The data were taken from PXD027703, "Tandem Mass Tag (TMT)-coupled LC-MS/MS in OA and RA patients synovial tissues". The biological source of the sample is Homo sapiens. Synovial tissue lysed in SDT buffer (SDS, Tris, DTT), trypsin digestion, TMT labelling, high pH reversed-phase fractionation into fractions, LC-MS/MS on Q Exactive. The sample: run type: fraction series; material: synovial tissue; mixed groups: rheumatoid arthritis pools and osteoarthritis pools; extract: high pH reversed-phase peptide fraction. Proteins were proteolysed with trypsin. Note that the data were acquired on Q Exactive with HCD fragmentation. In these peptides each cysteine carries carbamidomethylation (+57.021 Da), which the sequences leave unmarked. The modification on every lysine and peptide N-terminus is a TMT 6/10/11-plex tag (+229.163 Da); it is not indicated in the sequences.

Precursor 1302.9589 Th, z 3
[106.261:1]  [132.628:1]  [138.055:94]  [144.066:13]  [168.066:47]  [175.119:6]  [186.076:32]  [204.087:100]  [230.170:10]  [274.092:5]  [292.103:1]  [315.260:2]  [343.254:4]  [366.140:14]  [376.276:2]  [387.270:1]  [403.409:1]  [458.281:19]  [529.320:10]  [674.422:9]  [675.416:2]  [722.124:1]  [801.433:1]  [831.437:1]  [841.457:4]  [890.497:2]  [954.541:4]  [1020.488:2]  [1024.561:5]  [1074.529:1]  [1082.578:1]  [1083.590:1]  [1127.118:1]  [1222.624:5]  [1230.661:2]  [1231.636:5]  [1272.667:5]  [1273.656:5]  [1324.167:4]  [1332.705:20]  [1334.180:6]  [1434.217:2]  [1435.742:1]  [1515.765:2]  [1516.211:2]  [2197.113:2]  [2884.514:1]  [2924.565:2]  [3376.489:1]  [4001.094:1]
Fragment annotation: oxonium HexNAc at 204.087; oxonium HexNAc fragment at 138.055; oxonium HexNAc-2H2O at 168.066; oxonium HexNAc-H2O at 186.076; Y1^2 at 1332.705; b2 at 458.281; oxonium HexHexNAc at 366.140; oxonium HexNAc fragment at 144.066; b3 at 529.320; intact tag at 230.170; y6 at 674.422; y1 at 175.119; b1 at 343.254; b7 at 954.541; b6 at 841.457; Y2^2 at 1434.217; y8 at 890.497; a1 at 315.260; y3 at 387.270
Suggested sequence: LDAPTNLQFVNETDSTVLVR with an N-glycan of about 1445 Da, composition not settled, taking the precursor as the M+1 isotope peak
Probability correct: 0.90
Precursor neutral mass: 3905.855 Da